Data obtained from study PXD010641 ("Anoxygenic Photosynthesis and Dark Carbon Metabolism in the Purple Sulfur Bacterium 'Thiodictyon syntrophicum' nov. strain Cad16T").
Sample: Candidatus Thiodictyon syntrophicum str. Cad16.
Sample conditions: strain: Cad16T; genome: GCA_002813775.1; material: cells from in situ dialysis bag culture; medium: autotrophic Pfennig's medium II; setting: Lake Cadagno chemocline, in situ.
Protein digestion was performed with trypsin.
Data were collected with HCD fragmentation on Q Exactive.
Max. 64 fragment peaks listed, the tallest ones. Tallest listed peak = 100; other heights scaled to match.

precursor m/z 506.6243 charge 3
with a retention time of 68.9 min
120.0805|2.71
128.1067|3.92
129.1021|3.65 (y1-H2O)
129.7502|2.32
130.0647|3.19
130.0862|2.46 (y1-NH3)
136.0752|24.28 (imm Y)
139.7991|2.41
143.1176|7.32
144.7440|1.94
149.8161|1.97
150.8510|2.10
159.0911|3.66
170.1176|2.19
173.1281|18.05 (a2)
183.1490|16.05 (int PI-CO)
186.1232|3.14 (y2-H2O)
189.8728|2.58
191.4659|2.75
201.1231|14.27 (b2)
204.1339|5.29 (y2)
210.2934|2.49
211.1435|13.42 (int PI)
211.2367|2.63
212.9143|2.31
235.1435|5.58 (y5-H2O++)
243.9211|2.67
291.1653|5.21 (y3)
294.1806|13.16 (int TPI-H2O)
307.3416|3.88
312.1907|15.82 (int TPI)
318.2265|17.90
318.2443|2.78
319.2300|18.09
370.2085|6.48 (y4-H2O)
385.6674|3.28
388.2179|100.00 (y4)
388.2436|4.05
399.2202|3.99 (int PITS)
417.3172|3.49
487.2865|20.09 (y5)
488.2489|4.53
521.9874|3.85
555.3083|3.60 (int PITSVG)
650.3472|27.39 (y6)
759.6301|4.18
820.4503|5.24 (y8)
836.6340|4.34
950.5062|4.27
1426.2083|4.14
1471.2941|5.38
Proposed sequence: VTPITSVGLYVPSGK [confident]
Mass error: +0.6 ppm | Explained intensity: 70% | Backbone bonds with an ion: 7 of 14 | Protein match: Histidinol dehydrogenase (THSYN_12320, A0A2K8UGN8) | Taxon: Candidatus Thiodictyon